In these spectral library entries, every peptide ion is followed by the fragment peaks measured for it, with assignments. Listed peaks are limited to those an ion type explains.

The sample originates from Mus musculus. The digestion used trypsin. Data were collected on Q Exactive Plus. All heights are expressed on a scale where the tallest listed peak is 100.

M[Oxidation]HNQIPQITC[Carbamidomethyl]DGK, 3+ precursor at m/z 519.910
110.0711[41] "immonium H"
129.1018[73] "y1-18"
130.0854[12] "y1-17"
147.1123[27] "y1"
204.1336[43] "y2"
221.1019[12] "b2-64"
240.0960[9] "y4^2"
285.1003[29] "b2"
319.1582[13] "y3"
335.1438[10] "b3-64"
399.1437[22] "b3"
451.2071[6] "y8-17^2"
459.7203[19] "y8^2"
463.2009[12] "b4-64"
479.1870[18] "y4"
499.2064[13] "a4"
510.1719[6] "b4-17"
527.2005[100] "b4"
580.2367[52] "y5"
612.2897[11] "a5"
640.2839[38] "b5"
693.3195[49] "y6"
804.3502[20] "y7-17"
821.3817[12] "y7"
918.4329[52] "y8"
Match probability: 99%

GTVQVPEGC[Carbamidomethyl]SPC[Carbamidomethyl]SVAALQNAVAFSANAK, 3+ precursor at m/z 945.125
218.1502[18] "y2"
228.1337[30] "int. VQ"
240.1333[49] "b3-18"
242.1504[12] "int. LQ"
258.1451[13] "b3"
284.1250[11] "int. PEG"
332.1927[13] "y3"
368.1925[26] "b4-18"
386.2059[20] "b4"
467.2634[20] "b5-18"
468.2471[18] "b5-17"
485.2711[50] "b5"
490.2614[66] "y5"
637.3329[63] "y6"
708.3713[100] "y7"
807.4332[68] "y8"
878.4810[18] "y9"
992.5159[72] "y10"
1015.4631[18] "b10"
1103.5563[45] "y11-17"
1120.5793[29] "y11"
1175.0625[19] "y23^2"
1233.6538[26] "y12"
1304.6787[21] "y13"
1375.7399[19] "y14"
Match probability: 99%

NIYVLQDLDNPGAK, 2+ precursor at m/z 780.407
129.1023[2] "y1-18"
130.0861[1] "y1-17"
136.0754[37] "immonium Y"
147.1118[2] "y1"
155.0821[2] "int. PG"
200.1388[100] "a2"
218.1490[2] "y2"
226.1176[5] "int. PGA"
228.1334[69] "b2"
235.1432[18] "int. YV-28"
242.1491[2] "int. LQ"
263.1389[16] "int. YV"
275.1701[3] "y3"
277.1537[2] "int. IY"
354.2119[3] "y4-18"
357.1753[7] "int. LQD"
363.2012[5] "a3"
372.2233[57] "y4"
373.1835[4] "b3-18"
374.1682[3] "b3-17"
376.2219[3] "int. IYV"
391.1962[66] "b3"
469.2401[3] "y5-17"
486.2654[25] "y5"
490.2654[16] "b4"
584.2685[2] "y6-17"
601.2927[13] "y6"
603.3505[2] "b5"
714.3810[14] "y7"
829.4023[33] "y8"
939.4587[5] "y9-18"
940.4354[20] "y9-17"
957.4575[25] "y9"
1070.5450[49] "y10"
1152.5883[2] "y11-17"
1169.6141[25] "y11"
1315.6565[2] "y12-17"
1332.6724[23] "y12"
Match probability: 99%

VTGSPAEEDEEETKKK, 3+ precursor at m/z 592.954
129.1022[47] "y1-18"
130.0858[13] "y1-17"
141.1017[9] "int. PA-28"
147.1124[21] "y1"
157.0966[4] "int. SP-28"
159.0761[11] "int. TG"
169.0968[15] "int. PA"
173.1283[62] "a2"
185.0925[4] "int. SP"
201.1232[27] "b2"
230.1492[4] "a3"
240.1337[15] "b3-18"
246.1072[5] "int. TGS"
256.1300[4] "int. SPA"
258.1436[11] "b3"
275.2073[9] "y2"
298.1400[19] "int. PAE"
427.1813[9] "int. PAEE"
495.2578[4] "b6-18"
504.3476[11] "y4"
542.2076[10] "int. PAEED"
632.7971[10] "y10^2"
633.3910[5] "y5"
668.3156[14] "y11^2"
707.8365[14] "y12-18^2"
708.3434[16] "y12-18^2+i"
716.8433[100] "y12^2"
760.3577[9] "y13^2"
760.8624[14] "y13^2+i"
762.4368[5] "y6"
779.8714[8] "y14-18^2"
780.3602[11] "y14-17^2"
788.8737[30] "y14^2"
839.3953[17] "y15^2"
891.4753[16] "y7"
1006.5108[20] "y8"
1135.5507[14] "y9"
1264.5808[21] "y10"
1335.6244[13] "y11"
1432.6888[4] "y12"
Match probability: 99%